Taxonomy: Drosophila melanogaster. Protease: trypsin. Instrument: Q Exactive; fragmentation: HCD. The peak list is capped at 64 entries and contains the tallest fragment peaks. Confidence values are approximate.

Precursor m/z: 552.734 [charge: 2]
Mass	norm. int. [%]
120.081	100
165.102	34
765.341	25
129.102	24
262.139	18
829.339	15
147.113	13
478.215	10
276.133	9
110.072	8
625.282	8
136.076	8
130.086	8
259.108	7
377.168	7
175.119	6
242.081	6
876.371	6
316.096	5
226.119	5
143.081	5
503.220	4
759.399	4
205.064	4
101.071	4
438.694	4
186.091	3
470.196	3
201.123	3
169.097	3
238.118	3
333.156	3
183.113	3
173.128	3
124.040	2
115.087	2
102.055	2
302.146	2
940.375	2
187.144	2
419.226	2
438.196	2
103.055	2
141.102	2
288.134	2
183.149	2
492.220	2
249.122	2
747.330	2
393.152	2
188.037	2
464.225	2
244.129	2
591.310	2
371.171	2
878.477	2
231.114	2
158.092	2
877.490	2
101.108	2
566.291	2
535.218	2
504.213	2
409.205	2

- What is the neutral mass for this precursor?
  1103.453 Da. Working: subtract the proton mass 1.00728 from the m/z, then multiply by 2.

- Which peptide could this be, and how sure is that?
  FQGM[+15.9949]FTDDK
How sure: 99%
Alternative assignments: -

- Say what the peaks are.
  Imm-F	120.08
y7-CH4SO	765.34
y1-H2O	129.10
y2	262.14
y7	829.34
y1	147.11
y4	478.22
b2	276.13
y5	625.28
y1-NH3	130.09
b2-NH3	259.11
y3	377.17
int GM[+15.9949]	205.06
Imm-Q	101.07
y8-H2O(2+)	470.20
b3	333.16
y8-NH3	940.38
int FT	249.12
y2-H2O	244.13
int FT-H2O	231.11
Imm-K	101.11

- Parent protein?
  LD23562p (EG:8D8.4, Q8MR29), residues 86 to 94.

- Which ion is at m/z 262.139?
  m/z 262.139 corresponds to y2, i.e. the last 2 residues (DK), charge 1+.

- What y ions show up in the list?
  y1, y2, y3, y4, y5 and y7.

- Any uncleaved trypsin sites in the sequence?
  No.